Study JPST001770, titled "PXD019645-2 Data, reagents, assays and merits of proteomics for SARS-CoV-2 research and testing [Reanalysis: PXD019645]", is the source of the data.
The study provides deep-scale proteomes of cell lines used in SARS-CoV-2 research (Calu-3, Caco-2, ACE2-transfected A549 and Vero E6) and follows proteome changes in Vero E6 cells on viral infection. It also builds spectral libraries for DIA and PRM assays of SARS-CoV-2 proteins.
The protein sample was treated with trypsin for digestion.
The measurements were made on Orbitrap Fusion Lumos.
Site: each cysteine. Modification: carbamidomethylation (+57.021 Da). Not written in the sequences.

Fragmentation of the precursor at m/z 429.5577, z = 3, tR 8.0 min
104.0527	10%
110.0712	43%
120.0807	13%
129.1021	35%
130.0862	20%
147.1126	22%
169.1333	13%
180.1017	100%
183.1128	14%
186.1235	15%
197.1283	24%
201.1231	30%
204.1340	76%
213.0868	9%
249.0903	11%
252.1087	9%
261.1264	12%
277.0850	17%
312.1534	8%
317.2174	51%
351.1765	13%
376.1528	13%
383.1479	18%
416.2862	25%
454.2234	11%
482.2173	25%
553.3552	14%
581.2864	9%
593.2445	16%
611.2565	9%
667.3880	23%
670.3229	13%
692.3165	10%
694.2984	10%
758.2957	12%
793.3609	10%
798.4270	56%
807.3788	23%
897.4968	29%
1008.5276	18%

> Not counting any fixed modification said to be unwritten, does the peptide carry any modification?
Yes. Present: oxidation on M2.

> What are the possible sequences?
LM(ox)EVMNHVLGK (99%)

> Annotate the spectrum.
{"y1": 147.1126, "y2": 204.1340, "y3": 317.2174, "y4": 416.2862, "y6": 667.3880, "y7": 798.4270, "y8": 897.4968, "b2": 261.1264, "y1-18": 129.1021, "y1-17": 130.0862, "y2-18": 186.1235, "y9-18": 1008.5276, "b2-64": 197.1283, "b6-64": 670.3229, "b7-64": 807.3788, "internal M(ox)E-28": 249.0903, "internal NH": 252.1087, "internal M(ox)E": 277.0850, "internal NHV": 351.1765, "internal M(ox)EV": 376.1528, "internal MNH": 383.1479, "internal VMNH": 482.2173, "imm M": 104.0527, "imm H": 110.0712}

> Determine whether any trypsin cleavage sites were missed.
No missed sites.